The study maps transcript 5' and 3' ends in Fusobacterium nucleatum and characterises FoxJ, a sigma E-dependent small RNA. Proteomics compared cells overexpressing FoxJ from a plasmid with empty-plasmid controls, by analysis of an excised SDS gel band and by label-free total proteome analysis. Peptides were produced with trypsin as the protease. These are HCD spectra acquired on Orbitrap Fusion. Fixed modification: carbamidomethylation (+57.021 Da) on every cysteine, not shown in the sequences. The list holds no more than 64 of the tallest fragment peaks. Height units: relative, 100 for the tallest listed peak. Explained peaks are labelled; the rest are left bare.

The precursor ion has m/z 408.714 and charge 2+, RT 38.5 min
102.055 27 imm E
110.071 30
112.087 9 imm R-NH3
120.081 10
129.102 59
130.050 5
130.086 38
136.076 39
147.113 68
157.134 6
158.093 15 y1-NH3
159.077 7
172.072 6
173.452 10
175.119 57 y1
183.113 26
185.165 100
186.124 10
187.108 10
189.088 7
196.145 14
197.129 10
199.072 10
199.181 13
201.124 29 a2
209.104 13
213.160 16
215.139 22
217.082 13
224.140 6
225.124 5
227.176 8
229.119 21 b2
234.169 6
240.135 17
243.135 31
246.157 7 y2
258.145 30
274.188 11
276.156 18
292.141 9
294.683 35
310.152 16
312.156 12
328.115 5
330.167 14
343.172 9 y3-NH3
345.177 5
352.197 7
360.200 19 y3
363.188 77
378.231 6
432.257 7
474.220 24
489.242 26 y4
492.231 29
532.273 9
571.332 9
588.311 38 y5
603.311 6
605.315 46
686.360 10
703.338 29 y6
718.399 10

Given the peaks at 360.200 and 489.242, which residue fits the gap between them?
The interval measures 129.042 and matches glutamate (E), residue mass 129.043.

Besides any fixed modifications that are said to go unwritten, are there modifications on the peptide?
No, nothing to report.

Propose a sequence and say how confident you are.
LDVENAR (confident, 99%)

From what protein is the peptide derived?
LytR/CpsA/Psr regulator C-terminal domain-containing protein (HMPREF0397_1146, D5RD61), residues 114 to 120.

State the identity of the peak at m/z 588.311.
The peak at m/z 588.311 is y5: the last 5 residues (VENAR), charge 1+.